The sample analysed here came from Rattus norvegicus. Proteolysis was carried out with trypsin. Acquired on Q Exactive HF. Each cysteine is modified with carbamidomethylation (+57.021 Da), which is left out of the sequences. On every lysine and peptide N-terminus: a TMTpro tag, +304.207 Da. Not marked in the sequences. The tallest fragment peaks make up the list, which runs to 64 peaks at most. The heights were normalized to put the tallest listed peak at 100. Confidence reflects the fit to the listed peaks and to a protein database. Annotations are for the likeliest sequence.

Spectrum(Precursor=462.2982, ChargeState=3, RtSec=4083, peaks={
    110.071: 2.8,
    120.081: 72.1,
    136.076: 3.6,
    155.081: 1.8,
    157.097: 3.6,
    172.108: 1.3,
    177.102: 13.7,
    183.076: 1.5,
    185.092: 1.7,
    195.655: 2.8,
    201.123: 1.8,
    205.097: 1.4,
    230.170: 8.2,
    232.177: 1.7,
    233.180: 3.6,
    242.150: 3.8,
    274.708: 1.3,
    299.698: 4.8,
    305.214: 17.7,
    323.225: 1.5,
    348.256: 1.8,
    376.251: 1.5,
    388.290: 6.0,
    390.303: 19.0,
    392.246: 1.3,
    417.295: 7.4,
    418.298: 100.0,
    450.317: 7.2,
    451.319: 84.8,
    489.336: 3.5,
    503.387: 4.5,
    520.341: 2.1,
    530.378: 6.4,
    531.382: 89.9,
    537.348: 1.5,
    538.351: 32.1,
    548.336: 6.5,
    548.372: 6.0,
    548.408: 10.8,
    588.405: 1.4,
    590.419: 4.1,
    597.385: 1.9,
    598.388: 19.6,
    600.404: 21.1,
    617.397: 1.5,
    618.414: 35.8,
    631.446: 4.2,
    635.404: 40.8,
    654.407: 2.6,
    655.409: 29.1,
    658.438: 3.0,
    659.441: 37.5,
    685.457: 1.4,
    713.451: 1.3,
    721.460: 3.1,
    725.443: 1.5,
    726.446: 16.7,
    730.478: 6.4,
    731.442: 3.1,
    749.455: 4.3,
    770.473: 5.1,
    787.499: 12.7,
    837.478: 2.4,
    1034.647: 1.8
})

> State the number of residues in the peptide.
7 amino acid residues.

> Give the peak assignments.
451.319 (y1); 598.388 (y2); 299.698 (y2++); 655.409 (y3); 726.446 (y4); 418.298 (b1); 531.382 (b2); 659.441 (b3); 730.478 (b4); 787.499 (b5); 837.478 (y5-NH3); 713.451 (b4-NH3); 770.473 (b5-NH3); 390.303 (a1); 503.387 (a2); 631.446 (a3); 177.102 (GF-CO internal); 205.097 (GF internal); 242.150 (LQ internal); 120.081 (imm F); 305.214 (intact tag)

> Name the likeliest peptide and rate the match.
1. ILQAGFK	secure

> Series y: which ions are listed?
y1, y2, y3 and y4.

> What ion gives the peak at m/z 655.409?
Ion: y3. m/z: 655.409. Corresponds to the last 3 residues (GFK), charge 1+.

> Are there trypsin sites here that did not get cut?
No.